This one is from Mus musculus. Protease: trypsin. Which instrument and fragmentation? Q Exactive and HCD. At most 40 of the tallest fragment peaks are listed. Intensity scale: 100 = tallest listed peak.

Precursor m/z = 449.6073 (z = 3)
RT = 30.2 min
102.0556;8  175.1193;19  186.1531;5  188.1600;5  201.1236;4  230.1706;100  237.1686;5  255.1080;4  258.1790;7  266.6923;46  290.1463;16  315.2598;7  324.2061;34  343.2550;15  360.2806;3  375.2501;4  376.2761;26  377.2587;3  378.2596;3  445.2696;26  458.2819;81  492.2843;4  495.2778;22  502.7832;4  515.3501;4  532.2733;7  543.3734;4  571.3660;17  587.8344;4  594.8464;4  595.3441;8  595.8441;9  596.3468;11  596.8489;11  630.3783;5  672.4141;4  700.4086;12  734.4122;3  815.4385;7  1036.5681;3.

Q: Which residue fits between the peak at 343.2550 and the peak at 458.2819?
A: A difference of 115.0269 is observed; it matches aspartate (D), residue mass 115.0269.

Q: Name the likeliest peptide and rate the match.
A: [TMT6plex]-IDLEDRK[TMT6plex]
ID confidence: confident, 99%

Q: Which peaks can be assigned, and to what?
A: [(102.0556, "immonium E"), (230.1706, "whole tag"), (258.1790, "y2-NH3++"), (266.6923, "y2++"), (315.2598, "a1"), (324.2061, "y3++"), (343.2550, "b1"), (376.2761, "y1"), (445.2696, "y5++"), (458.2819, "b2"), (502.7832, "y6++"), (515.3501, "y2-NH3"), (543.3734, "a3"), (571.3660, "b3"), (630.3783, "y3-NH3"), (672.4141, "a4"), (700.4086, "b4"), (815.4385, "b5")]

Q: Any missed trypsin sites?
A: The peptide has 1, after R6.

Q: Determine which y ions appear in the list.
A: y1, y2, y3, y5 and y6.